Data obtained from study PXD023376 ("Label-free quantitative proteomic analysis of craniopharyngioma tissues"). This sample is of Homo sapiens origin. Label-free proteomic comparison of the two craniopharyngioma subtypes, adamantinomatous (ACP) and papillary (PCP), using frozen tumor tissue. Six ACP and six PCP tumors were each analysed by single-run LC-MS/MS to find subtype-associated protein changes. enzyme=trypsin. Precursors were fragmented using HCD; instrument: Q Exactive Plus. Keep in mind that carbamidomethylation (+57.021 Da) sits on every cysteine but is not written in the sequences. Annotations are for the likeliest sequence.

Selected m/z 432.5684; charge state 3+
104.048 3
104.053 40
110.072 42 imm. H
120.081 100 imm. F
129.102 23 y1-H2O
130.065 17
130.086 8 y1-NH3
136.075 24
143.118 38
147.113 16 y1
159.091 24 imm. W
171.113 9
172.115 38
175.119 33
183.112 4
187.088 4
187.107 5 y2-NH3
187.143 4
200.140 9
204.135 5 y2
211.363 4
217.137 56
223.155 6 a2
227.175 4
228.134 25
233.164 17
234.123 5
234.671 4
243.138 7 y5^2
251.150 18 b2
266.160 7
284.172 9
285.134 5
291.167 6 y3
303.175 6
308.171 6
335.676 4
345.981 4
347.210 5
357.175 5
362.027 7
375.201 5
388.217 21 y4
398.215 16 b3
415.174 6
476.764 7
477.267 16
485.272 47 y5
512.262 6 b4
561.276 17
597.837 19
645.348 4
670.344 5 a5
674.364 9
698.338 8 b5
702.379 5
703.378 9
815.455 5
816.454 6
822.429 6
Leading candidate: IHFNWLPPSGK [0.99]
PTMs: none
Chemical formula: C63H90N16O14
Theoretical neutral mass: 1294.6822 Da
Precursor error: +0.9 ppm
Explained intensity: 42%